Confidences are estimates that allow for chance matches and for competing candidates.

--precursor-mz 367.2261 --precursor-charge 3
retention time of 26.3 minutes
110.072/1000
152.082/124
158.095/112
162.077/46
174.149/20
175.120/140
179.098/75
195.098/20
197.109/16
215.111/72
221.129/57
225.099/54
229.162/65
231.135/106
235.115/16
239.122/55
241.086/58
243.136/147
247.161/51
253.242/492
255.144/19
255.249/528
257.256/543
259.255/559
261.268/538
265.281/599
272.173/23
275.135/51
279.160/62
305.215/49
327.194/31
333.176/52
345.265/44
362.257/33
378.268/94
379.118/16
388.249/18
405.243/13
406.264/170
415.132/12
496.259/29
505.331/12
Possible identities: {"(tmtpro)-TVVSHPR": 0.70}
Annotated peaks: 110.072 (imm(H)) | 158.095 (y(1)-NH3) | 175.120 (y(1)) | 255.144 (y(2)-NH3) | 272.173 (y(2)) | 305.215 (tag ion) | 378.268 (a(1)) | 406.264 (b(1)) | 505.331 (b(2))

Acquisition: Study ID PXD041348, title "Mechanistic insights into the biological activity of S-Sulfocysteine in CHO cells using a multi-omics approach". This sample is of Cricetulus griseus origin. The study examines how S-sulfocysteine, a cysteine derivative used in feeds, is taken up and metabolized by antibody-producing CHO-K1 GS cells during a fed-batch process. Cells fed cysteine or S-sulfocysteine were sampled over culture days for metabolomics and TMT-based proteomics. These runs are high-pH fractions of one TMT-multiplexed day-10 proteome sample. Sample conditions: run type: fraction series; strain: CHO-K1 GS; material: cells; extract: tryptic peptides, high pH reversed-phase fraction; fraction: fraction 3. Protease for the digest: trypsin. Instrument = timsTOF Pro.